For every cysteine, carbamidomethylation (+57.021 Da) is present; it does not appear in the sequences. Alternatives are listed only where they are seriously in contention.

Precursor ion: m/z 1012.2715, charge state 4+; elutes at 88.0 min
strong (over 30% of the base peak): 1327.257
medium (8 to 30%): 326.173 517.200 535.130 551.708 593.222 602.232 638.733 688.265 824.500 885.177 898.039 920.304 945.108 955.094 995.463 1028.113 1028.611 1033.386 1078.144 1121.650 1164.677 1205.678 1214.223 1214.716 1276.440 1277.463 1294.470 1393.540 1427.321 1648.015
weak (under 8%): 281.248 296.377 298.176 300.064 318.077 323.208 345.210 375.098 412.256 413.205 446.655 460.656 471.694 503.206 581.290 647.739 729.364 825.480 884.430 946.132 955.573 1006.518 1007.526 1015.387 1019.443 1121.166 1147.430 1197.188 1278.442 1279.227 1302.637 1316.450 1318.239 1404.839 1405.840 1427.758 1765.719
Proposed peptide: [Acetyl]-DCGCKPCICTVPEVSSVFIFPPKPKDVLTITLTPK
Match probability: 0.35
Marked peaks: y24++ = 1327.257; b11 = 1393.540; y15++ = 824.500; y24+++ = 885.177; y15 = 1648.015; y22++ M+1 = 1214.716; y18++ M+1 = 1028.611; b8 = 1033.386; y18++ = 1028.113; b10-H2O++ = 638.733; int. VPE = 326.173; y21++ = 1164.677; b10-H2O = 1276.440; b7 = 920.304; b8++ = 517.200; y22++ = 1214.223; b10 = 1294.470; y16++ = 898.039; b11-H2O++ = 688.265; y26++ = 1427.321; b10-NH3 = 1277.463; b4 = 535.130; y20++ = 1121.166; b8-H2O = 1015.387; int. PEVS = 413.205; int. PPK = 323.208; b2-H2O = 300.064; y24-H2O++ = 1318.239; b2 = 318.077; b10++ = 647.739; y3 = 345.210; b7++ = 460.656; int. TVP = 298.176; b3 = 375.098

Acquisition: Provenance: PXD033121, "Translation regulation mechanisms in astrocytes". The analysed material came from Mus musculus. Digestion was done with trypsin. Measured on Q Exactive HF (HCD).